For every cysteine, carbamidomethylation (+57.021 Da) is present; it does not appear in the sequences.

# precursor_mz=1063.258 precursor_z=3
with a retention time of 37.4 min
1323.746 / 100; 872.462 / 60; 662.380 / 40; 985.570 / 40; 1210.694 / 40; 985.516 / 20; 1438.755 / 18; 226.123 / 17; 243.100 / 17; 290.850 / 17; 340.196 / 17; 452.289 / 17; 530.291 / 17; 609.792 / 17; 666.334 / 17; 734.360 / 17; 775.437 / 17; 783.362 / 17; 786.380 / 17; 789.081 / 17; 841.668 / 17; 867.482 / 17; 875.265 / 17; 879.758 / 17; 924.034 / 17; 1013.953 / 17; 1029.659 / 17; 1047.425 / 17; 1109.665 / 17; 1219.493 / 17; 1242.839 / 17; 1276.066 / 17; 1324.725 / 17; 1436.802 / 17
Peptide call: AELSIINDKLLPSEIDIPQLLPASSQLNR
Reliability: 60%
Other possibilities: another sequence or form (40%)
Measured neutral mass: 3186.752 Da
Ion assignments: 452.29 is int(IPQL), 662.38 is y_12++, 867.48 is b_16-H2O++, 872.46 is y_8, 1210.69 is b_11, 1323.75 is y_12, 1436.80 is y_13

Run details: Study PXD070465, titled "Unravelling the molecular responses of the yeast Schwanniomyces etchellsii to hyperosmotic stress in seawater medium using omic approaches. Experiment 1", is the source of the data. The digest was prepared with trypsin. These spectra were measured on TripleTOF 6600+.